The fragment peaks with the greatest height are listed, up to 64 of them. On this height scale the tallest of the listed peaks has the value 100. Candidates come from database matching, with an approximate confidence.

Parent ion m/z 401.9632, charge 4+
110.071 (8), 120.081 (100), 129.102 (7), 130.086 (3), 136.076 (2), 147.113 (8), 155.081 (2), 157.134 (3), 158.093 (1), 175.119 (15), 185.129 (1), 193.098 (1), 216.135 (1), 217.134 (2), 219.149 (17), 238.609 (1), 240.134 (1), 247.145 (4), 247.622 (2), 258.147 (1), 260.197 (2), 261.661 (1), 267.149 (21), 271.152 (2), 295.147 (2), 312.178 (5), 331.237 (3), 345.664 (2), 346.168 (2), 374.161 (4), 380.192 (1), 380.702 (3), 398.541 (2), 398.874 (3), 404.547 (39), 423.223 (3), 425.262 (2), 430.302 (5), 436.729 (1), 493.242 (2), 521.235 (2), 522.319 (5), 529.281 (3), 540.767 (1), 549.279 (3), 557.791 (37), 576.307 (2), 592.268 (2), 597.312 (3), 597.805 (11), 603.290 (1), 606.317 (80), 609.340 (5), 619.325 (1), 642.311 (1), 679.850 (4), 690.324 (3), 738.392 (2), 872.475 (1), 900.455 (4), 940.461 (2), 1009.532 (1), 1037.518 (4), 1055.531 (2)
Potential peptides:
1. VFFPGYRESPLHR (confidence 0.99)
Modifications: none
Formula: C76H109N21O18
Precursor mass error: -1.4 ppm
Explained intensity: 80%
Backbone bonds with an ion: 9 of 12
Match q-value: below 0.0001
Protein's organism: Mus musculus
Order taken from the database: V1-F2, Y6-R7, E8-S9
Fragment matches: 110.071: immonium H, 120.081: immonium F, 136.076: immonium Y, 155.081: int(PG), 158.093: y(1)-NH3, 175.119: y(1), 219.149: a(2), 247.145: b(2), 261.661: y(4)++, 267.149: int(FF-CO), 295.147: int(FF), 312.178: y(2), 404.547: y(10)+++, 425.262: y(3), 522.319: y(4), 529.281: y(8)++, 549.279: y(9)-NH3++, 557.791: y(9)++, 597.312: y(10)-H2O++, 597.805: y(10)-NH3++, 603.290: int(PGYRE), 606.317: y(10)++, 679.850: y(11)++, 690.324: int(PGYRES), 738.392: y(6)

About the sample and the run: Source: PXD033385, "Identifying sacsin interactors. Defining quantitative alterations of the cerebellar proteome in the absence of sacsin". Species in the dataset: Homo sapiens and Mus musculus. Protein digestion was performed with trypsin. The spectra were recorded with HCD fragmentation.